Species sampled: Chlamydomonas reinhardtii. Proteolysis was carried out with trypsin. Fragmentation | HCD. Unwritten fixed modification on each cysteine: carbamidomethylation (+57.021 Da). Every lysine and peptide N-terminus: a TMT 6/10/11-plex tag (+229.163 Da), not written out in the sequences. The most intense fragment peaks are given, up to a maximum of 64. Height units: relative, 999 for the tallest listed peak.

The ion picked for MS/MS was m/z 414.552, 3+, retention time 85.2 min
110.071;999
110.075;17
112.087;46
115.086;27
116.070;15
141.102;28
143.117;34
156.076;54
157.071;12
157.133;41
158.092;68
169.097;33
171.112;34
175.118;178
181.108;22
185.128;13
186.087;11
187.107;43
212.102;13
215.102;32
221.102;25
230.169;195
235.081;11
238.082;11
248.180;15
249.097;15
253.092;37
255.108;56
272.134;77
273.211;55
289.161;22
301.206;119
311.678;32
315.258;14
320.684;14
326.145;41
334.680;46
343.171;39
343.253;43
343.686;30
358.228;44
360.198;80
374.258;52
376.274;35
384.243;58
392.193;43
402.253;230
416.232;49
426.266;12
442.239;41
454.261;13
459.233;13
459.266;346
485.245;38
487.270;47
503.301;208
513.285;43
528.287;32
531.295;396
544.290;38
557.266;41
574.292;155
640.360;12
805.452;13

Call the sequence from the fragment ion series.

From precursor m/z 414.552 and charge 3+, the neutral mass comes to 1240.634 Da.

y ions read from the C-terminal end; the starting point is water plus a proton (19.018):
y1 175.118: +156.100 = R
y2 289.161: +114.043 = N
y3 360.198: +71.037 = A
y4 459.266: +99.068 = V
y5 574.292: +115.026 = D
MH+ - last y ion: 667.35 = an unread stretch

b ions: N-terminus first, starting mass one proton (1.007):
b1 301.206: +300.199 = A with the terminal +229.16
b2 402.253: +101.047 = T
b3 531.295: +129.042 = E

The complement of y 574.292 lies 137.06 from b 531.295: H

The peptide matched here is ATEHDVANR; its mass is calculated as 1240.636 Da.

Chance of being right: 0.99
Annotated peaks: imm H = 110.071, imm R-NH3 = 112.087, int. VA-CO = 143.117, y1-NH3 = 158.092, int. VA = 171.112, y1 = 175.118, int. AN = 186.087, int. DV-CO = 187.107, int. DV = 215.102, tag ion = 230.169, int. HD = 253.092, y2-NH3 = 272.134, a1 = 273.211, y2 = 289.161, b1 = 301.206, b4++ = 334.680, y3-NH3 = 343.171, y3 = 360.198, a2 = 374.258, b2-H2O = 384.243, b5++ = 392.193, b2 = 402.253, y4-NH3 = 442.239, y4 = 459.266, a3 = 503.301, b3-H2O = 513.285, b3 = 531.295, y5-NH3 = 557.266, y5 = 574.292